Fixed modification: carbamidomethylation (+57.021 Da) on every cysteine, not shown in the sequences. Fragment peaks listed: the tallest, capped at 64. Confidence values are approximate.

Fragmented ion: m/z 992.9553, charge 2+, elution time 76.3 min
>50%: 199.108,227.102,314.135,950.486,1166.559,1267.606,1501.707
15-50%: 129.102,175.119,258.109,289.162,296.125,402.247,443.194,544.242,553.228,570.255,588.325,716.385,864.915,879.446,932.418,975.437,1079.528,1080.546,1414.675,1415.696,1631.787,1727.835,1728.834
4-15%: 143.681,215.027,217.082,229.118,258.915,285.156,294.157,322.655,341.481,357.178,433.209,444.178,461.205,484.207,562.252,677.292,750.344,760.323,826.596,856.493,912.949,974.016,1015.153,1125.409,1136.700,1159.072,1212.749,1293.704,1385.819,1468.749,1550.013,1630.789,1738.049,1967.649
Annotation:
- internal PE, 227.102
- y10+, 1267.606
- y9+, 1166.559
- y12+, 1501.707
- internal PES, 314.135
- y7+, 950.486
- internal PE-CO, 199.108
- y4+, 588.325
- y6+, 879.446
- internal PES-H2O, 296.125
- y11+, 1414.675
- y8+, 1079.528
- y3+, 402.247
- y5+, 716.385
- b5-H2O+, 553.228
- y1+, 175.119
- y2+, 289.162
- b2+, 258.109
- internal PESF, 461.205
- internal PESFT, 562.252
- internal ES, 217.082
- b4+, 484.207
Best candidate: [Carbamyl]-DVPESFTSEAYQWLNR [99%]
Calculated monoisotopic mass: 1983.8963 Da
Protein: WD repeat-containing protein 75 (WDR75, Q8IWA0)
Species: Homo sapiens
Precursor neutral mass: 1983.896 Da
Order not shown by the fragments: D1-V2, P3-E4

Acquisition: The sample derives from Homo sapiens. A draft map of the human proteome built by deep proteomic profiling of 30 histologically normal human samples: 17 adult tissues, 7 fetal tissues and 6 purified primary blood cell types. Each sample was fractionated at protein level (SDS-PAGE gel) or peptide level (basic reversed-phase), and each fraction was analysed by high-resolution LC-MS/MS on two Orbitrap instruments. Sample details: clinical group: histologically normal; time: adult; material: monocytes; extract: basic reversed-phase peptide fractionation; method: basic reversed-phase fractionation, LTQ Orbitrap Elite; fraction: 14. The sample was digested using trypsin. The fragmentation method was HCD.